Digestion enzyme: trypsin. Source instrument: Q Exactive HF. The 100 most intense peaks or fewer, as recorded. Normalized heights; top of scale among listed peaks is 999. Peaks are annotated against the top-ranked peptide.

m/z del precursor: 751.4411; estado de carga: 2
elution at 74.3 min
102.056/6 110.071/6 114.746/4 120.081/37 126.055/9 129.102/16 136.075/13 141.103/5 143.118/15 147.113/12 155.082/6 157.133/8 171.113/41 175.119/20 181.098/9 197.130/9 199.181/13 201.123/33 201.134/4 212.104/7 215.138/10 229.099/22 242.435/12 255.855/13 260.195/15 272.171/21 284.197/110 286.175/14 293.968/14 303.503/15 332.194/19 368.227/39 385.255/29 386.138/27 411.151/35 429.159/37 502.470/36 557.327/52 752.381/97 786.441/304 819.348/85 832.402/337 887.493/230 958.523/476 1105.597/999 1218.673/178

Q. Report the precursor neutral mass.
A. 1500.868 Da, from (m/z − 1.00728) × 2.

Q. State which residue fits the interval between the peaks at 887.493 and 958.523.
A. The gap is 71.030, which matches alanine (A), residue mass 71.037.

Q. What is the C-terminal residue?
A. Arginine [R].

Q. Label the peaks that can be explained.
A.
y1+ +R 175.119
y3+ +PL 385.255
y8+ 786.441
y9+ +T 887.493
y10+ +A 958.523
y11+ +F 1105.597
y12+ +L 1218.673
b2+ +AV 171.113
b3+ +L 284.197
y3-NH3+ 368.227
a2+ 143.118
internal IS 201.123
internal LFA 332.194
imm(F) 120.081

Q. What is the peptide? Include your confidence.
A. AVLLFATGSGISPLR
Confidence: very high, 99%

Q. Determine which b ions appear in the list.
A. b2 and b3.

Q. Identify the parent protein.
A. FAD-binding FR-type domain-containing protein (CHLRE_01g000350v5, A0A2K3E4N1), residues 300 to 314.

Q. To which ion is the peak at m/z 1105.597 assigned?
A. m/z 1105.597 represents y11+, namely the last 11 residues (FATGSGISPLR), charge 1+.

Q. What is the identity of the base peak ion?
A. m/z 1105.597 is y11+: the last 11 residues (FATGSGISPLR), charge 1+.